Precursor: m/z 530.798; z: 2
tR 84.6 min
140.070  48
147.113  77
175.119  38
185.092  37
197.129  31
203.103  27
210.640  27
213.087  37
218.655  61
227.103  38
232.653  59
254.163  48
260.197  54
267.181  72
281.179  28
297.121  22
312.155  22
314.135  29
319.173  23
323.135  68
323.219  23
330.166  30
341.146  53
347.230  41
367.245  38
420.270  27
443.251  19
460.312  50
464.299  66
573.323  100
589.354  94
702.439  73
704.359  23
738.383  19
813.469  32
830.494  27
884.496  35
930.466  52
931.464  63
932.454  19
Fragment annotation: 147.113 [y1], 260.197 [y2], 460.312 [y4], 589.354 [y5], 702.439 [y6], 830.494 [y7], 813.469 [y7-17], 213.087 [b2-18], 341.146 [b3-18], 203.103 [a2], 312.155 [int(IES-18)], 330.166 [int(IES)], 443.251 [int(IESL)]
Sequence: ETQIESLIK 99%
Formula: C46H81N11O17
Calculated mass: 1059.5812 Da
Intensity explained: 34%
Backbone bonds with an ion: 6 of 8
Source protein: Melanoma inhibitory activity protein 2 (Mia2, A0A8I5ZSK4)
Protein positions: 865-873
Organism: Rattus norvegicus
Stretches of unproven order: E1-T2, S6-L7
Probably co-isolated: LPRPPPPEMPESLK [z=3] - 347.230 [y3], 367.245 [b3], 464.299 [b4], 573.323 [y5], 704.359 [y6], 884.496 [b8], 930.466 [y8]

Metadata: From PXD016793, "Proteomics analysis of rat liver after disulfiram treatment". Source organism: Rattus norvegicus. Experimental condition: strain: Sprague-Dawley; material: liver; treatment: none (standard diet alone); dose: 0 mg/kg body weight; medium: standard diet; time: 12 weeks. The proteins were cleaved with trypsin. Instrument used: Q Exactive. Fragmentation used: HCD.